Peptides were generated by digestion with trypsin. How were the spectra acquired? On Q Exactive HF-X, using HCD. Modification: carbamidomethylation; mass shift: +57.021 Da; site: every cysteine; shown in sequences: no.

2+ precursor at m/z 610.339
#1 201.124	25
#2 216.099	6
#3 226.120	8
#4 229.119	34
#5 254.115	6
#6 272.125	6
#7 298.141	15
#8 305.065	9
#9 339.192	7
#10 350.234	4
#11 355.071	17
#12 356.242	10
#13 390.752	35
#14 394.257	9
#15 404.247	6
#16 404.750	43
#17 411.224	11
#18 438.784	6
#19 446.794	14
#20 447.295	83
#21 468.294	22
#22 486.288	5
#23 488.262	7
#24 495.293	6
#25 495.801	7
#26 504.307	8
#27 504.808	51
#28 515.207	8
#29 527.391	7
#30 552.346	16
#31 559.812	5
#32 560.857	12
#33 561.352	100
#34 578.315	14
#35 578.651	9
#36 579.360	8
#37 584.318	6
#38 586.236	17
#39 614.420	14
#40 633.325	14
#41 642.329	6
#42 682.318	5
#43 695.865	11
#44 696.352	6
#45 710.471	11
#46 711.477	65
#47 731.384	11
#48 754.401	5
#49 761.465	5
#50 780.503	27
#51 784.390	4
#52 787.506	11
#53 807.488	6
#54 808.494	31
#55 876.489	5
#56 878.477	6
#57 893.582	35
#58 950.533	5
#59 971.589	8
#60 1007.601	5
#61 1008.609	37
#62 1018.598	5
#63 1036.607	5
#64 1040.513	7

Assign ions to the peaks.
201.124 (a2), 229.119 (b2), 356.242 (y6++), 390.752 (y7-H3PO4++), 411.224 (b4-H3PO4), 447.295 (y8-H3PO4++), 486.288 (b9-H3PO4++), 504.808 (y9-H3PO4++), 527.391 (y4), 561.352 (prec-H3PO4++), 614.420 (y5), 696.352 (b7-H3PO4), 711.477 (y6), 780.503 (y7-H3PO4), 878.477 (y7), 893.582 (y8-H3PO4), 1008.609 (y9-H3PO4)

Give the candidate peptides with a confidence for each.
IDIS[Phospho]PSTLR[Label:13C(6)]K[Label:2H(4)], probability 0.99

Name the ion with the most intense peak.
The ion at m/z 561.352 is prec-H3PO4++, corresponding to the whole peptide after loss of phosphoric acid.

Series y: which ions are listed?
y4, y5, y6 and y7.

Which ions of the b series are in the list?
b2.